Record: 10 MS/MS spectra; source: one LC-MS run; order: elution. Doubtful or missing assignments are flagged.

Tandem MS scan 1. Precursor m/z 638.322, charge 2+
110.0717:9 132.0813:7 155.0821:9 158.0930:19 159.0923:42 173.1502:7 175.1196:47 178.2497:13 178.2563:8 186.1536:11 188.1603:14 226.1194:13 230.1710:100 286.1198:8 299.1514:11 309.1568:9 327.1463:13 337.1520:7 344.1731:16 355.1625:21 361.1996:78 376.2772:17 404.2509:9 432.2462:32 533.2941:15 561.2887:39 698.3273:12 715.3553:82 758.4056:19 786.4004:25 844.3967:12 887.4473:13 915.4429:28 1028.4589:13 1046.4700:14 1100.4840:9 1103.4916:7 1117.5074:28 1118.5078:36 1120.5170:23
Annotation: 175.1196 y(1) +R; 361.1996 y(2) +W; 844.3967 y(7); 432.2462 b(1) +[TMT6plex]-W[Oxidation]; 561.2887 b(2) +E; 786.4004 b(5) +PGA; 915.4429 b(6) +E; 158.0930 y(1)-NH3; 344.1731 y(2)-NH3; 698.3273 y(6)-NH3; 404.2509 a(1); 533.2941 a(2); 758.4056 a(5); 887.4473 a(6); 155.0821 internal PG; 226.1194 internal PGA; 355.1625 internal EPGA; 159.0923 W immonium; 230.1710 intact tag
Putative peptide: [TMT6plex]-W[Oxidation]EPGAEWR, 0.90
PTMs: a TMT 6/10/11-plex tag on the N-terminus and oxidation on W1; Residues the ladder does not order: P3-A5

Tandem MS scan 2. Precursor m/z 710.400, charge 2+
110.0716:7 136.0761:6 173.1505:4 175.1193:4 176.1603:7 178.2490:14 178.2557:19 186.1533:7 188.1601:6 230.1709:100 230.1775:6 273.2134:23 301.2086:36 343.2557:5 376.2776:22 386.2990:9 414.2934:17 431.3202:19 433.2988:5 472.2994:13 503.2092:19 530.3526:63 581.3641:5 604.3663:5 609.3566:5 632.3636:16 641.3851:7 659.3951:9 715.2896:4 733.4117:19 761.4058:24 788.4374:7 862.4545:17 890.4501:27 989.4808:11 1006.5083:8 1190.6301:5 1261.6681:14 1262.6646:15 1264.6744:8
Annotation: 376.2776 y(1) +K[TMT6plex]; 433.2988 y(2) +G; 530.3526 y(3) +P; 659.3951 y(4) +E; 788.4374 y(5) +E; 1006.5083 y(6) +W[Dioxidation]; 301.2086 b(1) +[TMT6plex]-A; 414.2934 b(2) +L; 632.3636 b(3) +W[Dioxidation]; 761.4058 b(4) +E; 890.4501 b(5) +E; 641.3851 y(4)-H2O; 989.4808 y(6)-NH3; 273.2134 a(1); 386.2990 a(2); 604.3663 a(3); 733.4117 a(4); 862.4545 a(5); 230.1709 intact tag
Putative peptide: [TMT6plex]-ALW[Dioxidation]EEPGK[TMT6plex], 0.90
PTMs: a TMT 6/10/11-plex tag on the N-terminus, dioxidation on W3 and a TMT 6/10/11-plex tag on K8; Residues the ladder does not order: none

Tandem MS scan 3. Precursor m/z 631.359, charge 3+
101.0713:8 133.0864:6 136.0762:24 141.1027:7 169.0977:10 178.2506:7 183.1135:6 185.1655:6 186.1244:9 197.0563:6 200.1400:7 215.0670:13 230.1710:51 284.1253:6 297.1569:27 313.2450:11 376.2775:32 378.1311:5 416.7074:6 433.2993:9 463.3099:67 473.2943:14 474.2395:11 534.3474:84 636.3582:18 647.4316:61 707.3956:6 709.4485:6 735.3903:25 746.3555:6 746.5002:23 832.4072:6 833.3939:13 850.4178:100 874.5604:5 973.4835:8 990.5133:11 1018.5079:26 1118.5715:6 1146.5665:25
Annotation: 376.2775 y(1) +K[TMT6plex]; 463.3099 y(2) +S; 534.3474 y(3) +A; 647.4316 y(4) +L; 746.5002 y(5) +V; 874.5604 y(6) +Q; 735.3903 b(3) +[TMT6plex]-NYK[Succinyl]; 850.4178 b(4) +D; 474.2395 b(5)^2 +P; 1018.5079 b(6) +A; 1146.5665 b(7) +Q; 832.4072 b(4)-H2O; 833.3939 b(4)-NH3; 416.7074 b(4)-H2O^2; 707.3956 a(3); 990.5133 a(6); 1118.5715 a(7); 141.1027 internal PA-CO; 169.0977 internal PA; 284.1253 internal DPA; 297.1569 internal PAQ; 101.0713 Q immonium; 136.0762 Y immonium; 230.1710 intact tag
Putative peptide: [TMT6plex]-NYK[Succinyl]DPAQVLASK[TMT6plex], 0.90
PTMs: a TMT 6/10/11-plex tag on the N-terminus, succinylation on K3 and a TMT 6/10/11-plex tag on K12; Residues the ladder does not order: N1-K3

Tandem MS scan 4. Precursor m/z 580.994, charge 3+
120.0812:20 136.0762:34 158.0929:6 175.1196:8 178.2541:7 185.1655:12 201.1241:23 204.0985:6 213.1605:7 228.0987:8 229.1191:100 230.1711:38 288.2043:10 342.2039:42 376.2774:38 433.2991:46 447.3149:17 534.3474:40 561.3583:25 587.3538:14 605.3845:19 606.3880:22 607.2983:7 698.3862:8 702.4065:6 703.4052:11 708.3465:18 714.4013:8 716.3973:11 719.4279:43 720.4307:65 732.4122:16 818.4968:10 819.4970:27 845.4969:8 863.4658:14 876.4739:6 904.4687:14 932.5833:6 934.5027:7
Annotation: 376.2774 y(1) +K[TMT6plex]; 447.3149 y(2) +A; 561.3583 y(3) +N; 607.2983 b(3) +[TMT6plex]-M[Dioxidation]VD; 708.3465 b(4) +T; 904.4687 b(6) +PV; 876.4739 a(6); 136.0762 Y immonium; 230.1711 intact tag
Putative peptide: [TMT6plex]-M[Dioxidation]VDTPVYLNAK[TMT6plex], 0.90
PTMs: a TMT 6/10/11-plex tag on the N-terminus, dioxidation on M1 and a TMT 6/10/11-plex tag on K11; Residues the ladder does not order: M1-D3, P5-V6, Y7-L8

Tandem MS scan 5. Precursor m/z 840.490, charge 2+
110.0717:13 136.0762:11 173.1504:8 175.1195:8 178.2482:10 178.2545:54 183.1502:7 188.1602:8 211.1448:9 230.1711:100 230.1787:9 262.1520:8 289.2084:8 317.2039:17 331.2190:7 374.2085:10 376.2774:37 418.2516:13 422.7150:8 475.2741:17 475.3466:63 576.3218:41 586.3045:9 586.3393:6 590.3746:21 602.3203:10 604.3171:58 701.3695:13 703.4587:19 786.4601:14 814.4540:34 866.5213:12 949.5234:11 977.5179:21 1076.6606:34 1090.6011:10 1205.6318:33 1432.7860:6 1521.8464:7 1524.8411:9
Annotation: 376.2774 y(1) +K[TMT6plex]; 475.3466 y(2) +V; 590.3746 y(3) +D; 703.4587 y(4) +L; 866.5213 y(5) +Y; 1076.6606 y(7) +PL; 317.2039 b(1) +[TMT6plex]-S; 418.2516 b(2) +T; 475.2741 b(3) +G; 604.3171 b(4) +E; 701.3695 b(5) +P; 814.4540 b(6) +L; 977.5179 b(7) +Y; 1090.6011 b(8) +L; 1205.6318 b(9) +D; 586.3045 b(4)-H2O; 289.2084 a(1); 576.3218 a(4); 786.4601 a(6); 949.5234 a(7); 183.1502 internal PL-CO; 211.1448 internal PL; 374.2085 internal PLY; 602.3203 internal PLYLD; 136.0762 Y immonium; 230.1711 intact tag
Putative peptide: [TMT6plex]-STGEPLYLDVK[TMT6plex], 0.99
PTMs: a TMT 6/10/11-plex tag on the N-terminus and a TMT 6/10/11-plex tag on K11; Residues the ladder does not order: none

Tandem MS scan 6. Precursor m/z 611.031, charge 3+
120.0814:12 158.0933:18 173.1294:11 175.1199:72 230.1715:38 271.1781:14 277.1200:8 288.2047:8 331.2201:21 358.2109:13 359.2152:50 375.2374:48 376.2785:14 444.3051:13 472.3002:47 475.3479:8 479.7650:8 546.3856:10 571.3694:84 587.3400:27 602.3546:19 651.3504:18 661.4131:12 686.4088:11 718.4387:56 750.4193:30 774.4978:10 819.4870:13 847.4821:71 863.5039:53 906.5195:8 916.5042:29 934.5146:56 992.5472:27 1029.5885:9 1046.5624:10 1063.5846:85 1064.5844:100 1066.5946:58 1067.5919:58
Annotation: 376.2785 y(1) +K[TMT6plex]; 475.3479 y(2) +V; 546.3856 y(3) +A; 661.4131 y(4) +D; 774.4978 y(5) +I; 587.3400 b(5); 686.4088 b(6) +V; 230.1715 intact tag
Putative peptide: [TMT6plex]-GGTAAVSNAVIDAVK[TMT6plex], 0.90
PTMs: a TMT 6/10/11-plex tag on the N-terminus and a TMT 6/10/11-plex tag on K15; Residues the ladder does not order: G1-A5, S7-V10

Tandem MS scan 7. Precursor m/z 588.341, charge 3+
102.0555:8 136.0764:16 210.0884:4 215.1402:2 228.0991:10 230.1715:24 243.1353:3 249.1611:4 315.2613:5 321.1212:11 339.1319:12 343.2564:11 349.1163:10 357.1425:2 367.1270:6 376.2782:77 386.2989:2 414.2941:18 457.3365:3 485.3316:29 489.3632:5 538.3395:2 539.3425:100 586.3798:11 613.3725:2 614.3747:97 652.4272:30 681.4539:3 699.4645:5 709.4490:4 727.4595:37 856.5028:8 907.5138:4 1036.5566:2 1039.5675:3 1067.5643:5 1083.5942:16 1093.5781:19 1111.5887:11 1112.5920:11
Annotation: 376.2782 y(1) +K[TMT6plex]; 539.3425 y(2) +Y; 652.4272 y(3) +L; 907.5138 y(6) +N[Ammonia-loss]GT; 1036.5566 y(7) +E; 343.2564 b(1) +[TMT6plex]-L; 414.2941 b(2) +A; 485.3316 b(3) +A; 614.3747 b(4) +E; 727.4595 b(5) +L; 856.5028 b(6) +E; 1111.5887 b(9) +N[Ammonia-loss]GT; 709.4490 b(5)-H2O; 1093.5781 b(9)-H2O; 315.2613 a(1); 386.2989 a(2); 457.3365 a(3); 586.3798 a(4); 699.4645 a(5); 1083.5942 a(9); 215.1402 internal TL; 243.1353 internal EL; 102.0555 E immonium; 136.0764 Y immonium; 230.1715 intact tag; 1112.5920 b(9) 13C
Putative peptide: [TMT6plex]-LAAELEN[Ammonia-loss]GTLYK[TMT6plex], 0.70

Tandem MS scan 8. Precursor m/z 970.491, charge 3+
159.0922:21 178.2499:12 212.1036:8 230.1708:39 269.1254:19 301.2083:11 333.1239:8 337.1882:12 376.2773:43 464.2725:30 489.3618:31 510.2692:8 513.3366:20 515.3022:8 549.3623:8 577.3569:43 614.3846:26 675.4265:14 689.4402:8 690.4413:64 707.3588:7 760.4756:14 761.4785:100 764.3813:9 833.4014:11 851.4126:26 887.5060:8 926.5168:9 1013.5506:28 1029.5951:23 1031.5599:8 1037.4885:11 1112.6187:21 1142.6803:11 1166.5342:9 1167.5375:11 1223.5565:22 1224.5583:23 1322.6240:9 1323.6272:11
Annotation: 376.2773 y(1) +K[TMT6plex]; 513.3366 y(2) +H; 614.3846 y(3) +T; 464.2725 b(2) +[TMT6plex]-SF; 707.3588 b(4) +NQ[Deamidated]; 764.3813 b(5) +G; 851.4126 b(6) +S; 1037.4885 b(7) +W; 1166.5342 b(8) +E; 1223.5565 b(9) +G; 1322.6240 b(10) +V; 833.4014 b(6)-H2O; 159.0922 W immonium; 230.1708 intact tag; 1167.5375 b(8) 13C; 1224.5583 b(9) 13C; 1323.6272 b(10) 13C
Putative peptide: [TMT6plex]-SFNQ[Deamidated]GSWEGVVEFAEANNVTHK[TMT6plex], 0.65; or [TMT6plex]-SFN[Deamidated]QGSWEGVVEFAEANNVTHK[TMT6plex], 0.30
Localization is not certain.

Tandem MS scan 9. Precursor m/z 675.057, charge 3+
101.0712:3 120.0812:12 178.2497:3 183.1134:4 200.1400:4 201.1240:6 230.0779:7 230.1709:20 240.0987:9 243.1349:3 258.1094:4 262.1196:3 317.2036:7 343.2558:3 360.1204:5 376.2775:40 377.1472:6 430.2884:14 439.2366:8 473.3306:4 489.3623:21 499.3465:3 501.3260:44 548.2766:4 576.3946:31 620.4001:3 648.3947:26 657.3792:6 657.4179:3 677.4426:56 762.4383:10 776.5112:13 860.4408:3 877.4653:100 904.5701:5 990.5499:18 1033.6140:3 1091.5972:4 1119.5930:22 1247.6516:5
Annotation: 376.2775 y(1) +K[TMT6plex]; 489.3623 y(2) +L; 576.3946 y(3) +S; 677.4426 y(4) +T; 776.5112 y(5) +V; 904.5701 y(6) +Q; 1033.6140 y(7) +E; 317.2036 b(1) +[TMT6plex]-S; 430.2884 b(2) +L; 501.3260 b(3) +A; 648.3947 b(4) +F; 762.4383 b(5) +N; 877.4653 b(6) +D; 990.5499 b(7) +L; 1119.5930 b(8) +E; 1247.6516 b(9) +Q; 860.4408 b(6)-NH3; 473.3306 a(3); 620.4001 a(4); 1091.5972 a(8); 183.1134 internal VT-H2O; 201.1240 internal VT; 230.0779 internal ND; 240.0987 internal EQ-H2O; 243.1349 internal LE; 258.1094 internal EQ; 262.1196 internal FN; 377.1472 internal FND; 101.0712 Q immonium; 120.0812 F immonium; 230.1709 intact tag
Putative peptide: [TMT6plex]-SLAFNDLEQVTSLK[TMT6plex], 0.99
PTMs: a TMT 6/10/11-plex tag on the N-terminus and a TMT 6/10/11-plex tag on K14; Residues the ladder does not order: none

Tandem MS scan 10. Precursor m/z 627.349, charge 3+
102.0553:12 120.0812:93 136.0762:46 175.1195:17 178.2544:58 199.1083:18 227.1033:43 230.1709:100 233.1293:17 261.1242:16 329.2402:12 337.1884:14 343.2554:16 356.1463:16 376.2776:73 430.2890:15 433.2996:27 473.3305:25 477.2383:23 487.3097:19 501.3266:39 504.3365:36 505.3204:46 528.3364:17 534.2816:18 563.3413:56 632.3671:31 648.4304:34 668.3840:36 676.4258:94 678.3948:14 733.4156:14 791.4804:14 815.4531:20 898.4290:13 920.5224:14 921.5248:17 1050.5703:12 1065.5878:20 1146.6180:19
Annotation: 175.1195 y(1) +R; 678.3948 y(5); 791.4804 y(6) +L; 920.5224 y(7) +E; 1146.6180 y(9) +PE; 329.2402 b(1) +[TMT6plex]-V; 430.2890 b(2) +T; 501.3266 b(3) +A; 632.3671 b(4) +M; 733.4156 b(5) +T; 473.3305 a(3); 356.1463 internal PEE; 102.0553 E immonium; 136.0762 Y immonium; 230.1709 intact tag; 921.5248 y(7) 13C
Putative peptide: [TMT6plex]-VTAMTPEELYQIVR at M+1, 0.99
PTMs: a TMT 6/10/11-plex tag on the N-terminus; Residues the ladder does not order: P6-E7, Y10-V13

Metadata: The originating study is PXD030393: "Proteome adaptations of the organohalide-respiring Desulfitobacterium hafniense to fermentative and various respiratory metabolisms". organism=Desulfitobacterium hafniense DCB-2. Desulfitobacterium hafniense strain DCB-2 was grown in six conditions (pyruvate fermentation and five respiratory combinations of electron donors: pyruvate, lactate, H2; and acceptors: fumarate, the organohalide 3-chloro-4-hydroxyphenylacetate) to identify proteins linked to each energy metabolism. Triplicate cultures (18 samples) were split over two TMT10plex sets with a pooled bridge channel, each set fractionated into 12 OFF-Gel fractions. Protease: trypsin. Spectra were recorded on Orbitrap Fusion Lumos using HCD fragmentation.